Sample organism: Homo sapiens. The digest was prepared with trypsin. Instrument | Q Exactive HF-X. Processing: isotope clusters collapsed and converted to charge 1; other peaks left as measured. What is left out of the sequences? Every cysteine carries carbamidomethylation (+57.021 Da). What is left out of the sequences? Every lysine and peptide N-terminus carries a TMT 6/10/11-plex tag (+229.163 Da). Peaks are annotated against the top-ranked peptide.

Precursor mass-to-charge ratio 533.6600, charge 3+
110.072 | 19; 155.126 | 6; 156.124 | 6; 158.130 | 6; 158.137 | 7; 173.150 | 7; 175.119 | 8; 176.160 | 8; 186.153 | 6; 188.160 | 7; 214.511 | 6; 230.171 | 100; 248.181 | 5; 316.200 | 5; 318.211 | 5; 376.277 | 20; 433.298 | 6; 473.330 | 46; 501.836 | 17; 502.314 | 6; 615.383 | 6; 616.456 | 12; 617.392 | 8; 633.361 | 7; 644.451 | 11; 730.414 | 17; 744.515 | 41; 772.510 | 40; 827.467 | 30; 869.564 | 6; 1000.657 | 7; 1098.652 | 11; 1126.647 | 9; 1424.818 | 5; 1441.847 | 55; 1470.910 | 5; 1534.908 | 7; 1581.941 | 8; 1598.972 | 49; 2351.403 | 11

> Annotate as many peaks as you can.
376.277 → y1+ +K
473.330 → y2+ +P
633.361 → y3+ +C
730.414 → y4+ +P
827.467 → y5+ +P
644.451 → b2+ +GK
772.510 → b3+ +Q
869.564 → b4+ +P
1126.647 → b6+ +PC
616.456 → a2+
744.515 → a3+
1098.652 → a6+
1598.972 → precursor+
230.171 → cleaved tag

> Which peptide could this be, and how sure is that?
GKQPPCPK
ID confidence: 99%

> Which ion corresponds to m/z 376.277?
It is y1+ at m/z 376.277: the last residue (K), charge 1+.

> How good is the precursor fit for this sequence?
We calculate m/z 533.6600, so the error is -0.1 ppm.

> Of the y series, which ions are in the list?
y1, y2, y3, y4 and y5.